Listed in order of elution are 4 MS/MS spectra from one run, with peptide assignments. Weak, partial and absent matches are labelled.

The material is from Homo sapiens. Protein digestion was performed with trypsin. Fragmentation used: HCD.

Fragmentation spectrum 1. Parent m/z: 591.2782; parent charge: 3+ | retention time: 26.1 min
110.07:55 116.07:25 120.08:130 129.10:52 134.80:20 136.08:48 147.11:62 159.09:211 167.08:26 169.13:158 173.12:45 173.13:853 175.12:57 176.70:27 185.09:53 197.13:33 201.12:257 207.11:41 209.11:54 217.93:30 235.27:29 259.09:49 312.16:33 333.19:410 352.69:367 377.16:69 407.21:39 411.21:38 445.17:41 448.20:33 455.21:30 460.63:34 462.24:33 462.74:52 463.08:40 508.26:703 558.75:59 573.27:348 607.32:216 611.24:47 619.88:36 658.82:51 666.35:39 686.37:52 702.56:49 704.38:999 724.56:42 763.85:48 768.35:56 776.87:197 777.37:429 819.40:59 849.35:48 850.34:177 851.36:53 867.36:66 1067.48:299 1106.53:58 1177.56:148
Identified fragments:
110.07: imm H
169.13: int PV-CO
173.13: a2
175.12: y1
197.13: int PV
201.12: b2
209.11: int HA
312.16: b3-NH3
352.69: y6++
407.21: y3
508.26: y4
607.32: y5
686.37: y6-H2O
704.38: y6
776.87: y14-H2O++
777.37: y14-NH3++
819.40: y7
1067.48: b10
1106.53: y10
1177.56: y11
Matches:
#1 TVQQHAGETDPVTTMR isolated at M+1	65%
#2 TVQ(deam)QHAGETDPVTTMR	15%
#3 TVQQ(deam)HAGETDPVTTMR	10%
Protein match: Hydroxyacylglutathione hydrolase, mitochondrial (HAGH, Q16775); Neutral mass: 1770.813 Da (M+1 peak)

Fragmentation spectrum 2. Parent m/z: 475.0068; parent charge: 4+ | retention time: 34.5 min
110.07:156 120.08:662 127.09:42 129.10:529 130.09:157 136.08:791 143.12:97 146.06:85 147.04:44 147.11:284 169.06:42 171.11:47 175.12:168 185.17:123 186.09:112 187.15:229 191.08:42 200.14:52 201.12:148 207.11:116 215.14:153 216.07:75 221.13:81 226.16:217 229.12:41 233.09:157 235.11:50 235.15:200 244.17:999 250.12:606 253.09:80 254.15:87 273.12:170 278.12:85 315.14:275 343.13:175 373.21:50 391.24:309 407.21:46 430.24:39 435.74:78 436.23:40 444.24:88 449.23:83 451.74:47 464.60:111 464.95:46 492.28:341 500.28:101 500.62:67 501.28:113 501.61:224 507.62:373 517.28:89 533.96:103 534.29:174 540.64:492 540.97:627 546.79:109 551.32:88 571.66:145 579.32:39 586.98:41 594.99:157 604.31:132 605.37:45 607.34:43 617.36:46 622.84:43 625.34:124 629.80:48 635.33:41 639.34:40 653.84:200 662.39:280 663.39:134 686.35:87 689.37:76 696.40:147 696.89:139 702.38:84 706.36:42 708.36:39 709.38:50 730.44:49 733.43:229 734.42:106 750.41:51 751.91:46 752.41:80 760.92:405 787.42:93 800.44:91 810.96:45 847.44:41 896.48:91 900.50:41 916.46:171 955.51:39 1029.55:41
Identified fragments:
120.08: imm F
129.10: y1-H2O
130.09: y1-NH3
136.08: imm Y
143.12: int GL-CO
147.11: y1
171.11: int GL
187.15: int LT-CO
201.12: int VE-CO
207.11: int YA-CO
215.14: int LT
226.16: y2-H2O
229.12: int VE
235.11: int YA
244.17: y2
250.12: a2
278.12: b2
391.24: y3
464.60: y12+++
492.28: y4
507.62: y13+++
517.28: int PKYAG
540.64: y14+++
540.97: y14+++ M+1
594.99: y15+++
605.37: y5
662.39: y6
696.40: y12++
733.43: y7
751.91: y13-H2O++
752.41: y13-H2O++ M+1
760.92: y13++
Matches:
#1 NYVENRPKYAGLTFPK	99%
Chemical formula: C88H133N23O24; Precursor mass error: +4.6 ppm; Protein match: Mitogen-activated protein kinase 10 (MAPK10, P53779); Neutral mass: 1895.998 Da

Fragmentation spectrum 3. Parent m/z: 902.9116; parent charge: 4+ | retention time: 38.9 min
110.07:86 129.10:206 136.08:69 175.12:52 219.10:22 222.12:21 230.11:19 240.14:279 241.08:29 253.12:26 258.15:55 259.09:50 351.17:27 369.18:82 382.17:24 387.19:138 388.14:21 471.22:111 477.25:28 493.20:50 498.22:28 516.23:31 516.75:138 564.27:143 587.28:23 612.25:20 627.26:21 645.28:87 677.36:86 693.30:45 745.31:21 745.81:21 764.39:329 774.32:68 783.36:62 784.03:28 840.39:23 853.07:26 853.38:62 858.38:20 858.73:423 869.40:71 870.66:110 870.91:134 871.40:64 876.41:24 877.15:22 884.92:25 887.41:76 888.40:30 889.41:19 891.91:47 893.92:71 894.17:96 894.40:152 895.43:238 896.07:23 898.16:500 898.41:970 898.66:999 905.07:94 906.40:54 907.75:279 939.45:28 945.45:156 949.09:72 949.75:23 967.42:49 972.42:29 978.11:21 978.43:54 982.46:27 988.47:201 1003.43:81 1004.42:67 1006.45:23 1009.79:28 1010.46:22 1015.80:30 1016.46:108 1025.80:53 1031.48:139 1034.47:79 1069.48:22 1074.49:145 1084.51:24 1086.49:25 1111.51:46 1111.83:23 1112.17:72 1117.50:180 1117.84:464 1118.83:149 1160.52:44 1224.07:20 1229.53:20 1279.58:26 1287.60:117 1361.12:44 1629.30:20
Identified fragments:
110.07: imm H
175.12: y1
240.14: b2-H2O
241.08: int EE-H2O
258.15: b2
259.09: int EE
369.18: b3-H2O
387.19: b3
388.14: int EEE
477.25: y5
498.22: b4-H2O
516.23: b4
516.75: y10++
564.27: y6
627.26: b5-H2O
645.28: b5
677.36: y7
764.39: y8
774.32: b6
783.36: y21+++
858.73: y23+++
869.40: b7-H2O
887.41: b7
895.43: y9
898.16: p-H2O++++
898.41: p-NH3++++
898.66: p-NH3++++ M+1
905.07: b22+++
907.75: y24+++
945.45: y25+++
988.47: y26+++
1016.46: b8-H2O
1031.48: y27+++
1034.47: b8
1074.49: y28+++
1086.49: b18-H2O++
1117.50: y29+++
1117.84: y29+++ M+1
1224.07: b20++
1279.58: b21-H2O++
1287.60: y23++
1361.12: y24++
Matches:
#1 EKEEEELFPESERPEMLSEQEHMSISGSSAR isolated at M+1	90%
Chemical formula: C149H235N41O59S2; Protein match: Poly(U)-binding-splicing factor PUF60 (PUF60, Q9UHX1); Neutral mass: 3607.617 Da (M+1 peak)

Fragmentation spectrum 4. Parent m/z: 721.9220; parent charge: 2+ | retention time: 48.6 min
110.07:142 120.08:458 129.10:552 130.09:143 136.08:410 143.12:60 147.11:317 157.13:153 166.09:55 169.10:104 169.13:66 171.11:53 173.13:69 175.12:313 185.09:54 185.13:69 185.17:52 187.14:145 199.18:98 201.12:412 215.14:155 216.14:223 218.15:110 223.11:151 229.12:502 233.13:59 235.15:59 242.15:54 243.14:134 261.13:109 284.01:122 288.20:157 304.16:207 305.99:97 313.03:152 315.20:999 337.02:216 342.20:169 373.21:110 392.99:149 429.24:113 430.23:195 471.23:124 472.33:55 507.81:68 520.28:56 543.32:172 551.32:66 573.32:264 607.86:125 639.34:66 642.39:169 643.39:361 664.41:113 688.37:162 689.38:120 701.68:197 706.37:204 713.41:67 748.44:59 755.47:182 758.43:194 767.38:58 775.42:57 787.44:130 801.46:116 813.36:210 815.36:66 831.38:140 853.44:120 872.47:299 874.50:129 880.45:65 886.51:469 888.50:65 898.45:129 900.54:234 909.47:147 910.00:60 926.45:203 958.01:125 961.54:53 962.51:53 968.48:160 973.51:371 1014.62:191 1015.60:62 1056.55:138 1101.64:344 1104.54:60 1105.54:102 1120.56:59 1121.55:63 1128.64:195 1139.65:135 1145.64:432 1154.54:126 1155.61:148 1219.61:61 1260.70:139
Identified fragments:
129.10: y1-H2O
130.09: y1-NH3
147.11: y1
201.12: a2
218.15: y2
229.12: b2
315.20: y3
342.20: b3
429.24: b4
430.23: y4
507.81: y9++
543.32: y5
551.32: y10++
607.86: y11++
642.39: y6
664.41: y12++
688.37: b6
713.41: p-NH3++
755.47: y7
801.46: b7
886.51: y8
900.54: b8
1101.64: y10
1128.64: b10
Matches:
#1 DLLSKMLVIDPAK	99%
Chemical formula: C65H115N15O19S; Precursor mass error: +5.5 ppm; Protein match: Mitogen-activated protein kinase 10 (MAPK10, P53779); Neutral mass: 1441.829 Da